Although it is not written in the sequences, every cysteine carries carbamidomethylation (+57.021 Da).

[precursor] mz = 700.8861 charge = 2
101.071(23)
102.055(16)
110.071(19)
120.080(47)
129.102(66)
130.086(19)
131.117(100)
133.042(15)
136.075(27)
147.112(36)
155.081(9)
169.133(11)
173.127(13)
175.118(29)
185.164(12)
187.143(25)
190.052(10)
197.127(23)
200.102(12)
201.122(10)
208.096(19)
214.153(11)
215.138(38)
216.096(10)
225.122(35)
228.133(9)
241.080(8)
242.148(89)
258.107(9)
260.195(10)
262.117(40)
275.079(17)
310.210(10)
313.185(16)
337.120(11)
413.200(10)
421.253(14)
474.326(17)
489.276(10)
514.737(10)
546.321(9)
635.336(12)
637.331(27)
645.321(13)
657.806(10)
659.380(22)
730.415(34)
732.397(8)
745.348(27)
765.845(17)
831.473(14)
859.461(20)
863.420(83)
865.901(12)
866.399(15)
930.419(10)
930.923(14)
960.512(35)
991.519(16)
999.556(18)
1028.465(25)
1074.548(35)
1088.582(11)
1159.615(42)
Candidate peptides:
1. LQAQEDEITLLK	0.99
Modified residues: none
Elemental formula: C61H105N15O22
Calculated mass: 1399.7559 Da
Error: +1.3 ppm
Share of listed intensity explained: 31%
Cleavages seen: 7 of 11
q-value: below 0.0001
Measured neutral mass: 1399.758 Da
Peaks accounted for:
147.11	y1
260.20	y2
474.33	y4
831.47	y7
960.51	y8
1088.58	y9
1159.62	y10
242.15	b2
313.19	b3
129.10	y1-H2O
130.09	y1-NH3
635.34	y11-H2O²⁺
225.12	b2-NH3
214.15	a2
101.07	imm Q
102.06	imm E

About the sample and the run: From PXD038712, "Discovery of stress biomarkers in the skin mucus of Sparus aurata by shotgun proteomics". Biological source: Sparus aurata. Sample details: material: skin mucus; treatment: hypoxia. Protease for the digest: trypsin. These spectra were measured on Q Exactive.